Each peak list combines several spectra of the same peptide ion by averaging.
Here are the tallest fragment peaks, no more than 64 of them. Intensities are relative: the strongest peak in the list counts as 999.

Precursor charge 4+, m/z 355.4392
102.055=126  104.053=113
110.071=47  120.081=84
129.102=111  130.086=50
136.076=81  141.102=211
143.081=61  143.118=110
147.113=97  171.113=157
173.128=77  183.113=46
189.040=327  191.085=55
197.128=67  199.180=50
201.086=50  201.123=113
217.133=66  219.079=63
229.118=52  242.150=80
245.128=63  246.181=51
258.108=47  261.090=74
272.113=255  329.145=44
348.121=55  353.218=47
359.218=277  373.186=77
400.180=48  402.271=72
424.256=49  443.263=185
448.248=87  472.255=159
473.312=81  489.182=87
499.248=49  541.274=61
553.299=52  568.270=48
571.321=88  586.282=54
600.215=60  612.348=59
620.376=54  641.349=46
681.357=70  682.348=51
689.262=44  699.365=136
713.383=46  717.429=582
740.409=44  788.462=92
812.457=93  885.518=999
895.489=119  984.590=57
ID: ASM(+15.99)EVPAPFAGVVK, 99%
PTMs: oxidation on M3
Chemical formula: C64H103N15O19S
Calculated monoisotopic mass: 1417.7275 Da
From protein: Dihydrolipoyllysine-residue acetyltransferase component of pyruvate dehydrogenase complex (aceF, P06959)
Location: 246-259
Species: Escherichia coli
Assignments: 147.113 -> y1, 246.181 -> y2, 173.128 -> y3^2, 402.271 -> y4, 473.312 -> y5, 620.376 -> y6, 717.429 -> y7, 359.218 -> y7^2, 788.462 -> y8, 885.518 -> y9, 443.263 -> y9^2, 984.590 -> y10, 129.102 -> y1-18, 130.086 -> y1-17, 197.128 -> internal-VP, 201.123 -> internal-EV-28, 217.133 -> internal-PF-28, 229.118 -> internal-EV, 245.128 -> internal-PF, 373.186 -> internal-PFAG, 472.255 -> internal-PFAGV, 541.274 -> internal-PAPFAG, 571.321 -> internal-PFAGVV, 102.055 -> immonium E, 104.053 -> immonium M, 120.081 -> immonium F

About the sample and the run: The sample derives from Escherichia coli. Precursor fragmentation: HCD.